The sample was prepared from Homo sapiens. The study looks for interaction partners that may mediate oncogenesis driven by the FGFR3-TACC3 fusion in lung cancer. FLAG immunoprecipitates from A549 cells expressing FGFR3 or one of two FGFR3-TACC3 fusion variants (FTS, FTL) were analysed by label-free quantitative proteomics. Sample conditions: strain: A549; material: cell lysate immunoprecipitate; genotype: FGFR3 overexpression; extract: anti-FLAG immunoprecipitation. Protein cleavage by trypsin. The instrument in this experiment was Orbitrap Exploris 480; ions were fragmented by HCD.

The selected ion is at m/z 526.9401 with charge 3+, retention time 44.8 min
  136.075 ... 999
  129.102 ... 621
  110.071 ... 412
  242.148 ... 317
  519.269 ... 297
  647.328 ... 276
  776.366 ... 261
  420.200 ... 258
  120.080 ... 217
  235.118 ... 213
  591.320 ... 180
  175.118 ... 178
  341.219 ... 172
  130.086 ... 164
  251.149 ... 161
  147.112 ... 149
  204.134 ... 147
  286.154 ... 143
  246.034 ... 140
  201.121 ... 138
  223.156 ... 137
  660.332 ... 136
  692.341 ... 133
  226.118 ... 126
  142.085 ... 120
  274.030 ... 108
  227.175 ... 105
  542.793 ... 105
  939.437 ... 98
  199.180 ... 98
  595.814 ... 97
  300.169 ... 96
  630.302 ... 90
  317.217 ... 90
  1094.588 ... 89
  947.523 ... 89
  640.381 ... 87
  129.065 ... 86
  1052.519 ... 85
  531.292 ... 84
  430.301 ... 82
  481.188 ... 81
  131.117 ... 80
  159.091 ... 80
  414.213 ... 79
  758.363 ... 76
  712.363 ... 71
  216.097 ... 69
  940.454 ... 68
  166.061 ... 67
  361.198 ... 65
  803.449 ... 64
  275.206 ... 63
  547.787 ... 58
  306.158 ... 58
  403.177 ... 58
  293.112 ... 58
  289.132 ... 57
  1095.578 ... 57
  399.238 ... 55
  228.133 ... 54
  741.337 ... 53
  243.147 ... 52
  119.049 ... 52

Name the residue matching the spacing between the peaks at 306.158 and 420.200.
The gap equals 114.042 and corresponds to asparagine (N), which has a residue mass of 114.043.

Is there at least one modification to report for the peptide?
Nope.

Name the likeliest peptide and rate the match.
{"IQVWLYEQVNMR": "99%"}

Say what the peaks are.
136.075,immonium Y
159.091,immonium W
175.118,y1
228.133,internal-QV
242.148,b2
286.154,internal-VW
289.132,y2-NH3
293.112,internal-YE
300.169,internal-WL
306.158,y2
341.219,b3
399.238,internal-VWL
403.177,y3-NH3
414.213,internal-QVW
420.200,y3
519.269,y4
630.302,y5-NH3
640.381,b5
647.328,y5
660.332,y10-H2O²⁺
758.363,y6-H2O
776.366,y6
803.449,b6
939.437,y7
1052.519,y8

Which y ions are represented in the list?
y1, y2, y3, y4, y5, y6, y7 and y8.